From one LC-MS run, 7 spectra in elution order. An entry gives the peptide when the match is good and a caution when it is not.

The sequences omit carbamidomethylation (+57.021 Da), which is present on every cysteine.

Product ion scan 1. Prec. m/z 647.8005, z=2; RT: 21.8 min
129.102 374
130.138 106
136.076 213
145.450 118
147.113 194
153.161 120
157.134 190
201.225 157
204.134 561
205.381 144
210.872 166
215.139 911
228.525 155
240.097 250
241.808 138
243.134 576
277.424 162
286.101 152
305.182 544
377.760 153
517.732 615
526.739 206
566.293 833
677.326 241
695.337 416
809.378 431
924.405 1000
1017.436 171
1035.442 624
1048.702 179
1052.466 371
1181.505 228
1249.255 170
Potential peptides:
  IEQN[Deamidated]NEGGFTGK	0.95
Chemical formula: C54H83N15O22
Calculated monoisotopic mass: 1293.5837 Da
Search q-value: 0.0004
Fragment ions:
y1-H2O: 129.102
y1: 147.113
y2: 204.134
a2: 215.139
b2: 243.134
y3: 305.182
y10-H2O 2+: 517.732
y10 2+: 526.739
y6: 566.293
y7-H2O: 677.326
y7: 695.337
y8: 809.378
y9: 924.405
y10-NH3: 1035.442
y10: 1052.466
y11: 1181.505

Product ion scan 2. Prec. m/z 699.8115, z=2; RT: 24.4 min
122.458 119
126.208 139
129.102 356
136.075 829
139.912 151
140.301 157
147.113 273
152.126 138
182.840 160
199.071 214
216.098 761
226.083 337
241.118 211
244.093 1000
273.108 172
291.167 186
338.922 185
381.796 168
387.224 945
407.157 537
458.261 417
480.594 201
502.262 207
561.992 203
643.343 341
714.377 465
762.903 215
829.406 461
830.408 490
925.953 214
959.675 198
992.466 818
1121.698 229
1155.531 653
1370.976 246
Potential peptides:
  NEYYDAGQAPE[Methyl]K	0.90
Chemical formula: C61H87N15O23
Calculated monoisotopic mass: 1397.6099 Da
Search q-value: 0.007
Fragment ions:
y1-H2O: 129.102
imm. Y: 136.075
y1: 147.113
a2: 216.098
b2-H2O: 226.083
int PE[Methyl]: 241.118
b2: 244.093
y3: 387.224
b3: 407.157
y4: 458.261
y6: 643.343
y7: 714.377
y8: 829.406
y8 M+1: 830.408
y9: 992.466
y10: 1155.531

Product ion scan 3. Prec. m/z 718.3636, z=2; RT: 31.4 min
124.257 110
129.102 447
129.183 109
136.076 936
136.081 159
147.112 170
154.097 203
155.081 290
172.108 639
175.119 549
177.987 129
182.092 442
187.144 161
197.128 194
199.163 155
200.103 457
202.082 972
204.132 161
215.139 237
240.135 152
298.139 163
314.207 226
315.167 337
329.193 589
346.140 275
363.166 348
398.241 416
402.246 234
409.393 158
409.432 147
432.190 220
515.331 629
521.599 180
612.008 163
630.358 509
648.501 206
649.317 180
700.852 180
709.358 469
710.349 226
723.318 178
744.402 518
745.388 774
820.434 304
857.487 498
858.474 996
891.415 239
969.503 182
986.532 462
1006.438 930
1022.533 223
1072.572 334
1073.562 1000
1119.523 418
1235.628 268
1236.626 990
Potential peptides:
  QAYSQLN[Deamidated]DIQVR	0.90
  QAYSQ[Deamidated]LNDIQVR	0.05
Chemical formula: C61H98N18O22
Calculated monoisotopic mass: 1434.7103 Da
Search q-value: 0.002
Fragment ions (top candidate):
imm. Y: 136.076
a2: 172.108
y1: 175.119
b2-H2O: 182.092
b2: 200.103
b3-NH3: 346.140
b3: 363.166
y3: 402.246
b4-H2O: 432.190
y4: 515.331
y5: 630.358
precursor-H2O 2+: 709.358
y6: 745.388
y7: 858.474
y8-NH3: 969.503
y8: 986.532
y9: 1073.562
y10: 1236.626

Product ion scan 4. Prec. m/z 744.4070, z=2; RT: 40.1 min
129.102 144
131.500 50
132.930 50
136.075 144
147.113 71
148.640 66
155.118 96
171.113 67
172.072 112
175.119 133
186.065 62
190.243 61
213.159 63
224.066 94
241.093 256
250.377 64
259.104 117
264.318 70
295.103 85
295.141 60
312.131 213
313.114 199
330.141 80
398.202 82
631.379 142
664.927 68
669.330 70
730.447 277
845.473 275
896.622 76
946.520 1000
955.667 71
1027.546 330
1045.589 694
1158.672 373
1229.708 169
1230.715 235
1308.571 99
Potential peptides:
  NGSALVTDVTVE[Methyl]LR	0.85
  none of these	0.15
Chemical formula: C63H110N18O23
Calculated monoisotopic mass: 1486.7991 Da
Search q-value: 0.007
Fragment ions:
b2: 172.072
y1: 175.119
int LV: 213.159
b3-H2O: 241.093
b3: 259.104
b4-H2O: 312.131
b4-NH3: 313.114
b4: 330.141
y5: 631.379
y6: 730.447
y7: 845.473
y8: 946.520
y9: 1045.589
y10: 1158.672
y11: 1229.708
y11 M+1: 1230.715

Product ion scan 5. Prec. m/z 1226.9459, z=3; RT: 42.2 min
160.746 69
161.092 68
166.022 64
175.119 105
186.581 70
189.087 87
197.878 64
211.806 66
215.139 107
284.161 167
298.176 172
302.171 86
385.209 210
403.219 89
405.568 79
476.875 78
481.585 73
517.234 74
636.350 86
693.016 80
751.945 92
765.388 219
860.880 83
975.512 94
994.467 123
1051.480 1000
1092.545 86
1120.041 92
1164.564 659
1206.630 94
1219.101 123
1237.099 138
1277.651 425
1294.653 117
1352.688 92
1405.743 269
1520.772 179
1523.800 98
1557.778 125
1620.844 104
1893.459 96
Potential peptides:
  STLTYN[Deamidated]GKNLISFTGGSSTEVDKLIGNDELGQYR	0.70
  STLTYNGKN[Deamidated]LISFTGGSSTEVDKLIGNDELGQYR	0.15
  none of these	0.15
Fragment ions (top candidate):
a2: 161.092
y1: 175.119
b2: 189.087
int TL: 215.139
b3-H2O: 284.161
b3: 302.171
b4-H2O: 385.209
b4: 403.219
y9-H2O 2+: 517.234
y5: 636.350
y6: 765.388
y8: 994.467
y9: 1051.480
y21 2+: 1120.041
y10: 1164.564
b11: 1206.630
y23 2+: 1237.099
y11: 1277.651
y12: 1405.743
y13: 1520.772

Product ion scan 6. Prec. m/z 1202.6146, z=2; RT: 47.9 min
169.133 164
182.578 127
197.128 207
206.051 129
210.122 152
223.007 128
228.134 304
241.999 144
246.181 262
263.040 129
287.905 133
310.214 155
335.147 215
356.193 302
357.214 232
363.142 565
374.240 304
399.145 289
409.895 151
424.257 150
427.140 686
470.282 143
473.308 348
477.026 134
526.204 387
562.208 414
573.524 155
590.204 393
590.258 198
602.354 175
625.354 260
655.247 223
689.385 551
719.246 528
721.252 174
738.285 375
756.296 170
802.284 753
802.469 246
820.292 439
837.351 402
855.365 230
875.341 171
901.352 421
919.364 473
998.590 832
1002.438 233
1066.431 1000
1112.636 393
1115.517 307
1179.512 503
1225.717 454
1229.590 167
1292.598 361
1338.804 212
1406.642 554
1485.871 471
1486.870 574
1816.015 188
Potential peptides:
  [Formyl]-MNH[Oxidation]YETVFILNPVLSEVQVK	0.80
  [Formyl]-M[Oxidation]NHYETVFILNPVLSEVQVK	0.10
Fragment ions (top candidate):
int PV-CO: 169.133
int PV: 197.128
int LN: 228.134
y2: 246.181
int PVL: 310.214
y3-NH3: 357.214
y3: 374.240
a3: 399.145
int LNPV: 424.257
b3: 427.140
y4: 473.308
a4: 562.208
b4: 590.204
y5: 602.354
int PVLSEV: 625.354
y6: 689.385
b5: 719.246
b6-H2O: 802.284
y7: 802.469
b6: 820.292
b7-H2O: 901.352
b7: 919.364
y9: 998.590
b8: 1066.431
y10: 1112.636
b9: 1179.512
y11: 1225.717
b10: 1292.598
y12: 1338.804
b11: 1406.642
y13: 1485.871
y13 M+1: 1486.870

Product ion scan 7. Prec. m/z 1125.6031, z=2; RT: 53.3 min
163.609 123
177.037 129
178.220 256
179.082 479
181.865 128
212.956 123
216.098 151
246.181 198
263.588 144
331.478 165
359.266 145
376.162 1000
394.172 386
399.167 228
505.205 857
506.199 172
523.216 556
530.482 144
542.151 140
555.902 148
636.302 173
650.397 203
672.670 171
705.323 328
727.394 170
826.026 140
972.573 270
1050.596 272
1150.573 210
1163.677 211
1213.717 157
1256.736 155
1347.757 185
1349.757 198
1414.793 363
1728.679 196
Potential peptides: not identified

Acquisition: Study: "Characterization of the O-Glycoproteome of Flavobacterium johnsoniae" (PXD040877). Species of origin: Flavobacterium johnsoniae UW101. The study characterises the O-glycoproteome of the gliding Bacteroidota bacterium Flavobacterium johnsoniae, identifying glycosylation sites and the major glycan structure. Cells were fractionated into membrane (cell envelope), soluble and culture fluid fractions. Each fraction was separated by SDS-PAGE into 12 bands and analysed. Experimental condition: strain: UW101; extract: SDS-PAGE gel bands, trypsin digest. The proteins were cleaved with trypsin. The mass spectrometer was Orbitrap Fusion Lumos.